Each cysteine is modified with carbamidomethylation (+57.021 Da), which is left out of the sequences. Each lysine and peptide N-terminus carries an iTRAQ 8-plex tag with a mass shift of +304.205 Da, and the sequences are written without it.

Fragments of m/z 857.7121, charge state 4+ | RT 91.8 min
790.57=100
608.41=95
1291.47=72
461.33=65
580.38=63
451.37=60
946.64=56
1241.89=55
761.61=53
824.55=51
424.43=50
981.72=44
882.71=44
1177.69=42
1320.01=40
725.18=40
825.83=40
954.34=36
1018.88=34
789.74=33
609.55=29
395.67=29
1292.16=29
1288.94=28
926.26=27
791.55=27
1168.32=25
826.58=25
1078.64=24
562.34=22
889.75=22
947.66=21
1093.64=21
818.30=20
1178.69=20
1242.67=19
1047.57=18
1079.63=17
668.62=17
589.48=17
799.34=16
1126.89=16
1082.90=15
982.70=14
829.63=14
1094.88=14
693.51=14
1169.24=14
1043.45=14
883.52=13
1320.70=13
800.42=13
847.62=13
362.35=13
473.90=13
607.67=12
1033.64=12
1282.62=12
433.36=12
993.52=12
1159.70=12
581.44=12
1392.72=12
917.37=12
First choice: GVFPFPEVSQEELSEINQFVGPLEK
Confidence: 0.99
Not ruled out: nothing close
Mods: only the fixed ones; Mass error: +0.6 ppm; Bonds covered: 21 of 24; Protein match: Complex I assembly factor ACAD9, mitochondrial (Acad9, B1WC61); Location: 56-80; Order taken from the database: P4-F5, P6-E7, N17-Q18
Peaks accounted for:
362.35 b1
424.43 y5(2+)
433.36 a2 or y1-18
451.37 y1
461.33 b2
473.90 y6(2+)
562.34 y2-18
580.38 y2
581.44 y2 13C
608.41 b3
609.55 b3 13C
668.62 y9(2+)
693.51 y3
725.18 y10(2+)
761.61 b11(2+)
789.74 y11(2+)
790.57 y4
791.55 y4 13C
825.83 b12(2+)
847.62 y5
882.71 b13(2+)
889.75 y13(2+)
926.26 b14(2+)
946.64 y6
947.66 y6 13C
954.34 y14(2+)
981.72 b15-18(2+)
1018.88 y15(2+)
1078.64 b7
1079.63 b7 13C
1082.90 y16(2+)
1093.64 y7
1159.70 b8-18
1168.32 b18(2+)
1177.69 b8
1178.69 b8 13C
1241.89 b19(2+)
1288.94 y20(2+)
1291.47 b20(2+)
1320.01 b21(2+)
1392.72 b10

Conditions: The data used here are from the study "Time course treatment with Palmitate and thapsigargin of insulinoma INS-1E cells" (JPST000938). Sample species: Rattus rattus. The sample: material: INS-1E insulinoma cells; strain: INS-1E. The protease here was trypsin. MS/MS on LTQ Orbitrap Velos, fragmentation by CID. Fragments were measured at unit resolution, so match them within 0.5 m/z.